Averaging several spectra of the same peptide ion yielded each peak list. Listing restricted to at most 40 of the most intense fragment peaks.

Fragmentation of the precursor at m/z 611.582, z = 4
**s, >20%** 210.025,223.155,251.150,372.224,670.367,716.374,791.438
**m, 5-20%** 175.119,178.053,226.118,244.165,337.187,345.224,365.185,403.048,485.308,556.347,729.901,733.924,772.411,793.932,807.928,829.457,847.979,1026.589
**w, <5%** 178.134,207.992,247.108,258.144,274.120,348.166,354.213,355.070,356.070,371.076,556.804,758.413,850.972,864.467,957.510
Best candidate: KTRRPEVMGGLGGFGALC(+57.02)ALPQK
Conf.: fairly high
PTMs: carbamidomethylation on C18; Elemental formula: C106H179N33O29S2; Monoisotopic mass: 2442.2988 Da; Bond coverage: 9 of 22; Protein's organism: Escherichia coli
Peak labels:
258.144,y2-NH3
354.213,y3-H2O
372.224,y3
485.308,y4
556.347,y5
556.804,b10 2+
670.367,b13 2+
716.374,y6
772.411,b15 2+
807.928,b16 2+
829.457,y7
864.467,b17 2+
957.510,y9

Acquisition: The origin of the sample is Escherichia coli. MS/MS fragmentation: HCD.